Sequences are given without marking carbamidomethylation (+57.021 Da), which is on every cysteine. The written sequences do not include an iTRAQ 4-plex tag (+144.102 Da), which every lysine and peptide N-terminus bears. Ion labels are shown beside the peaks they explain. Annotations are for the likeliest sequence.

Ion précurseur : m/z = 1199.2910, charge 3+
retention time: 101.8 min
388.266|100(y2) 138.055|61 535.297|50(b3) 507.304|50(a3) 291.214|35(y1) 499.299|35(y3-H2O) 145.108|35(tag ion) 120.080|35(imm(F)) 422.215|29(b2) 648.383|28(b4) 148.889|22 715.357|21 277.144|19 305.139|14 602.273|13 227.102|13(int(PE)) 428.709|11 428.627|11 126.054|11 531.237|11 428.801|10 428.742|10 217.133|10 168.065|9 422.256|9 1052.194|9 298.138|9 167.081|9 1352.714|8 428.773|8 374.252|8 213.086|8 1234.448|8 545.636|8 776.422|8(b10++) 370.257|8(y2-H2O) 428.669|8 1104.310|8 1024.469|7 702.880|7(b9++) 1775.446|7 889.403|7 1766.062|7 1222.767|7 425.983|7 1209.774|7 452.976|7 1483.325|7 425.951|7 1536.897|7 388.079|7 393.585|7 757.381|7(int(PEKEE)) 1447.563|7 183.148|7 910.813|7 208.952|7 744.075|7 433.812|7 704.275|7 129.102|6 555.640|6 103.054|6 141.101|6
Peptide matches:
1) YNILPEKEEFPFALGVQTLPQTCDEPK - high
Calculated monoisotopic mass: 3594.8645 Da
Mass error: -3.7 ppm
Cleavages seen: 7 of 26
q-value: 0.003
From protein: Alpha-2-macroglobulin (A2M, P01023)
Residues: 1330-1356
Organism: Homo sapiens
Neutral mass: 3594.851 Da
Residues the ladder does not order: Y1-N2, P5-E9, P11-E25

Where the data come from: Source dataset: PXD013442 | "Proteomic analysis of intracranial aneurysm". The sample comes from Homo sapiens. Sample conditions: material: brain vessel tissue; groups in itraq mix: control and three intracranial aneurysm subgroups (pooled). Proteins were digested with trypsin. Recorded with HCD fragmentation (instrument: LTQ Orbitrap).